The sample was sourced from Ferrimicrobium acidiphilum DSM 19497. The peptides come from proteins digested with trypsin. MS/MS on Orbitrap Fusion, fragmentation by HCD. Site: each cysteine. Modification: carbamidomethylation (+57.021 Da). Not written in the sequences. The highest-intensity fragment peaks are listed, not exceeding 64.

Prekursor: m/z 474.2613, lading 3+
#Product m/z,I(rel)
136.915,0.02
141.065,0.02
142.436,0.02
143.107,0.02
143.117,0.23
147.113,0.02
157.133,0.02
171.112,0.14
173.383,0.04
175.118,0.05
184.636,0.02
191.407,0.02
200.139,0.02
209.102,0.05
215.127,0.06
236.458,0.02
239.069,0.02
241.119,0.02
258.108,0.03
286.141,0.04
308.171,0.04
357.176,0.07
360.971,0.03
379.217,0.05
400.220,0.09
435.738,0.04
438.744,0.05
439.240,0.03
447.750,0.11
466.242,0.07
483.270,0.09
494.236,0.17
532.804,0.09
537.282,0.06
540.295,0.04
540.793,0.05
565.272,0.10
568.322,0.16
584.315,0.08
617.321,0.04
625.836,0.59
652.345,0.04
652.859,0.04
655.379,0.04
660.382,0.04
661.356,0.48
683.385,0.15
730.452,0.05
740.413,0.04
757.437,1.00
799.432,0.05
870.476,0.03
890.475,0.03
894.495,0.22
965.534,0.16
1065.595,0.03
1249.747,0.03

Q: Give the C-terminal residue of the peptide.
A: Arginine (R).

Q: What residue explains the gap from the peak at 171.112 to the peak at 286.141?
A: The gap comes to 115.029. The residue that fits is asparagine (N) with deamidation, residue mass 115.027.

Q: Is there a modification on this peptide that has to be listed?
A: Yes, it has deamidation on N3.

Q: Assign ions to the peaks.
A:
m/z 757.437: y6
m/z 625.836: y11 2+
m/z 661.356: y12 2+
m/z 143.117: a2
m/z 894.495: y7
m/z 965.534: y8
m/z 568.322: y10 2+
m/z 171.112: b2
m/z 447.750: y7 2+
m/z 532.804: y9 2+
m/z 483.270: y8 2+
m/z 357.176: b4
m/z 379.217: y6 2+
m/z 209.102: int. AH
m/z 438.744: y7-H2O 2+
m/z 175.118: y1
m/z 286.141: b3
m/z 740.413: y6-NH3
m/z 617.321: y11-NH3 2+
m/z 652.345: y12-H2O 2+
m/z 660.382: y5
m/z 308.171: int. VAH
m/z 258.108: int. AN(deam)A
m/z 439.240: y7-NH3 2+

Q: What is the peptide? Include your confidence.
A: VAN(deam)AVAHPSIVWR
Match probability: 99%

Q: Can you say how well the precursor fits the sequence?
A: With a calculated m/z of 474.2614, the error comes to -0.1 ppm.